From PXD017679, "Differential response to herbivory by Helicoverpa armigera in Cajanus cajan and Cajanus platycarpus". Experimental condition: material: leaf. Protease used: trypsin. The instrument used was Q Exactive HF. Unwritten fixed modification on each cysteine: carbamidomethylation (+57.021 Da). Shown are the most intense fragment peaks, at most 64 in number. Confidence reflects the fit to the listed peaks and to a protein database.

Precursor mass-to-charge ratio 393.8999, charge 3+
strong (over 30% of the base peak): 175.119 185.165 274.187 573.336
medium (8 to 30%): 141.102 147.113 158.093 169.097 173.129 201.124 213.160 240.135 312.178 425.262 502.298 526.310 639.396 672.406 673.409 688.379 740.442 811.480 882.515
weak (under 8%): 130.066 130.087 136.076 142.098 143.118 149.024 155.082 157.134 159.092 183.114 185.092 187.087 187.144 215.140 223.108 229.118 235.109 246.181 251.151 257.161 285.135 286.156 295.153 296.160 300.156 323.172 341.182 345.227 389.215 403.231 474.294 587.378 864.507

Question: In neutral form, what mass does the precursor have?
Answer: The value is 1178.678 Da, the product of (m/z − 1.00728) and 3.

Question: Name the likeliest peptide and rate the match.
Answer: ISPAATITLHR (confident, 99%)

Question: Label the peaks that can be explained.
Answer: 158.093 y1-NH3, 173.129 a2, 175.119 y1, 183.114 b2-H2O, 201.124 b2, 240.135 int(PAA), 295.153 y2-NH3, 312.178 y2, 341.182 int(PAAT), 425.262 y3, 526.310 y4, 639.396 y5, 740.442 y6, 811.480 y7, 864.507 y8-H2O, 882.515 y8

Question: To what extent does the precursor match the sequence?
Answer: m/z calculated: 393.8997. Resulting error: +0.6 ppm.

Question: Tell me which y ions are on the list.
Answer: y1, y2, y3, y4, y5, y6, y7 and y8.

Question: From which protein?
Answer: Cytochrome P450 94A1 (KK1_001003, A0A151SJ46), residues 77 to 87.

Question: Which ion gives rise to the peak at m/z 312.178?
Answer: m/z 312.178 represents y2, namely the last 2 residues (HR), charge 1+.